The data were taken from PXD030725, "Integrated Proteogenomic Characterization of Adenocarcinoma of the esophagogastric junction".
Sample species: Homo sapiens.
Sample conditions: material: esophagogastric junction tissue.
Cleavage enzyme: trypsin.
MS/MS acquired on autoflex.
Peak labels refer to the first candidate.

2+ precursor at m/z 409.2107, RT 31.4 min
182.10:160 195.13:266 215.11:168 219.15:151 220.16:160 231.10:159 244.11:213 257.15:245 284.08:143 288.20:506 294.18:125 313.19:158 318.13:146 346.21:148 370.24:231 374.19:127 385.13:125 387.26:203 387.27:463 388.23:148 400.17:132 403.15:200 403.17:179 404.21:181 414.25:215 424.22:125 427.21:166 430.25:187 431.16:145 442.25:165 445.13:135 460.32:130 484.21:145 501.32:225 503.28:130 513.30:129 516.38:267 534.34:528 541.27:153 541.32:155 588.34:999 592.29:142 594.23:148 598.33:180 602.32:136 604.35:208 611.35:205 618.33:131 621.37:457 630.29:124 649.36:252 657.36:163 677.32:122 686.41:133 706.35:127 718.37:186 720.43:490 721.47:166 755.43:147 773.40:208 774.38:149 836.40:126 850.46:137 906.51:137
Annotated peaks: 387.27: y3 +LVR, 534.34: y4 +F, 649.36: y5 +D, 284.08: b3 +[Gln->pyro-Glu]-QGD, 431.16: b4 +F, 370.24: y3-NH3
Best match: [Gln->pyro-Glu]-QGDFLVR
Probability: 90%
Calculated mass: 816.4130 Da | Bond coverage: 3 of 6 | From protein: Tyrosine-protein kinase Fer (FER, P16591) | Taxon: Homo sapiens | Neutral mass: 816.407 Da | Stretches of unproven order: Q1-G2, L5-R7